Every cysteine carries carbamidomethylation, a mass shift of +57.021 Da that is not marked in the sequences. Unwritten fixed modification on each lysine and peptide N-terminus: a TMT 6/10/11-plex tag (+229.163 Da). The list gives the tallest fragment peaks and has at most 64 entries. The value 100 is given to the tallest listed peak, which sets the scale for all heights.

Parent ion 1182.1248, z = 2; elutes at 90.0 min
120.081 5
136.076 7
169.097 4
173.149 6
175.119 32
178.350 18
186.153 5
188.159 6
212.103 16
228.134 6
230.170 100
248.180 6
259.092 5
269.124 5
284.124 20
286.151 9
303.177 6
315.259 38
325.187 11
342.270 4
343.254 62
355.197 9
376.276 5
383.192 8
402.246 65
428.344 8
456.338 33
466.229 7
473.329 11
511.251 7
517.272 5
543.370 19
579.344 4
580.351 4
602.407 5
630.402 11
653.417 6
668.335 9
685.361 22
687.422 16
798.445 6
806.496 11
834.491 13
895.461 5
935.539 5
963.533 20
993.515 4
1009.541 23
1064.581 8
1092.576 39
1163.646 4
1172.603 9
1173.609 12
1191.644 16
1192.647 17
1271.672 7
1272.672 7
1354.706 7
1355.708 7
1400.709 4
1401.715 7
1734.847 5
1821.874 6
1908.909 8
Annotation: y1 at 175.119, y2 at 303.177, y3 at 402.246, y4 at 517.272, y6 at 685.361, y7 at 798.445, y9 at 1009.541, y10 at 1172.603, y11 at 1271.672, y12 at 1400.709, b1 at 343.254, b2 at 456.338, b3 at 543.370, b4 at 630.402, b5 at 687.422, b6 at 834.491, b7 at 963.533, b8 at 1092.576, b9 at 1191.644, b10 at 1354.706, y2-NH3 at 286.151, y6-NH3 at 668.335, y8-NH3 at 895.461, a1 at 315.259, a2 at 428.344, a4 at 602.407, a6 at 806.496, a7 at 935.539, a8 at 1064.581, a9 at 1163.646, p-NH3++ at 1173.609, int PA at 169.097, int PN at 212.103, int NL at 228.134, int EE at 259.092, int PAD at 284.124, int PNL at 325.187, int PADV at 383.192, int PADVQ at 511.251, Imm-F at 120.081, Imm-Y at 136.076, cleaved tag at 230.170, b9 13C at 1192.647, y11 13C at 1272.672, b10 13C at 1355.708
Leading candidate: LLSSGFEEVYPNLPADVQR (99%)
PTMs: only the fixed ones | Chemical formula: C104[13C]4H168N25[15N]O33 | Mass error: -0.9 ppm | Bonds covered: 16 of 18 | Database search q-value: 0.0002 | Protein match: Ran-binding protein 6 (RANBP6, O60518) | Position in protein: 77-95 | Organism: Homo sapiens | Neutral mass: 2362.235 Da

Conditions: Species listed for the study: Homo sapiens and Mus musculus. The sample: material: patient-derived xenograft tumor; clinical group: ER-positive breast cancer; fraction: 04. The digestion used trypsin. Mass spectrometer: LTQ Orbitrap. Fragmentation method: HCD.